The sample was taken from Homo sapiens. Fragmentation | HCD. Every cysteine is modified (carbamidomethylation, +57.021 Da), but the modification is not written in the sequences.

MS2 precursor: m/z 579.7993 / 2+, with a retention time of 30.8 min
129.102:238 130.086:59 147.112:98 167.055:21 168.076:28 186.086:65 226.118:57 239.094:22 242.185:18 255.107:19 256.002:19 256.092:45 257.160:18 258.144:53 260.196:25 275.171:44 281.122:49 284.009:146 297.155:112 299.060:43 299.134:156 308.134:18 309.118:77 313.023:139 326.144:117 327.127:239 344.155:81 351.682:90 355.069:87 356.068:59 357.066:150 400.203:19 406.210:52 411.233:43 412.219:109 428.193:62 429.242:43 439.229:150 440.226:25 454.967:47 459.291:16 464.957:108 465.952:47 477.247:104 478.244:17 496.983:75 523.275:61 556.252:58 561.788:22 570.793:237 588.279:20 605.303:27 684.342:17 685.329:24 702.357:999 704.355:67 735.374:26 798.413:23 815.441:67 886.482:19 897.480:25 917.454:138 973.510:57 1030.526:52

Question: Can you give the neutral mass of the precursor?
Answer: The m/z less the proton mass (1.00728), all multiplied by 2, is 1157.584 Da.

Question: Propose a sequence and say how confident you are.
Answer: QGSAIPQAMQK
Estimated confidence: firm
Other contenders: n/a

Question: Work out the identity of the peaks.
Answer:
702.357 → y_6
327.127 → b_4-NH3
129.102 → y_1-H2O
570.793 → p-H2O 2+
439.229 → b_5-H2O
326.144 → b_4-H2O
297.155 → internal-PQA
477.247 → y_4
147.112 → y_1
351.682 → y_6 2+
344.155 → b_4
815.441 → y_7
186.086 → b_2
428.193 → internal-PQAM
130.086 → y_1-NH3
556.252 → internal-PQAMQ
973.510 → y_9
226.118 → internal-PQ
258.144 → y_2-NH3
1030.526 → y_10
406.210 → y_3
256.092 → b_3-NH3
275.171 → y_2
168.076 → b_2-H2O
605.303 → y_5
735.374 → b_8-H2O
685.329 → y_6-NH3
798.413 → y_7-NH3
588.279 → y_5-NH3
886.482 → y_8
255.107 → b_3-H2O
257.160 → y_2-H2O